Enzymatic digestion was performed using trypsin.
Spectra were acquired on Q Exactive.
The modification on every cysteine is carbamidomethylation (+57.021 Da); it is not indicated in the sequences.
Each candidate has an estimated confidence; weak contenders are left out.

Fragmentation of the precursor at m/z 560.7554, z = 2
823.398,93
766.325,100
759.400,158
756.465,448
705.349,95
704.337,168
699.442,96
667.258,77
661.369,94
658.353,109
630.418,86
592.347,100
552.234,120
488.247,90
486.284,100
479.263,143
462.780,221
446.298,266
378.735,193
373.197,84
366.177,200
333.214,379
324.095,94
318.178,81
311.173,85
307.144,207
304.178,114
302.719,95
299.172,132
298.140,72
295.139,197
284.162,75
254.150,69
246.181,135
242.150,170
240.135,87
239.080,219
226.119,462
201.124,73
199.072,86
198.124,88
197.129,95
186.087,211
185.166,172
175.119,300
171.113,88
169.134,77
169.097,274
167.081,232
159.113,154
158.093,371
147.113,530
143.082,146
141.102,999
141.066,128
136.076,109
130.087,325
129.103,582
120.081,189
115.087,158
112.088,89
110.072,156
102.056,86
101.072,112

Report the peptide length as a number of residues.
It has 10 residues.

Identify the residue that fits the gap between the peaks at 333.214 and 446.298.
The gap amounts to 113.084; the matching residue is leucine or isoleucine (L/I) at residue mass 113.084.

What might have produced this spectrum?
S(ph)VGS(ph)AILSVK
Certainty: confident, 99%

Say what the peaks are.
y1 (147.113), y2 (246.181), y3 (333.214), y4 (446.298), y6 (630.418), b3 (324.095), y1-H2O (129.103), y1-NH3 (130.087), y7-H3PO4 (699.442), y8-H3PO4 (756.465), y8-H3PO4^2+ (378.735), b2-H3PO4 (169.097), b3-H3PO4 (226.119), a2 (239.080)

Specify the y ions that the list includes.
y1, y2, y3, y4 and y6.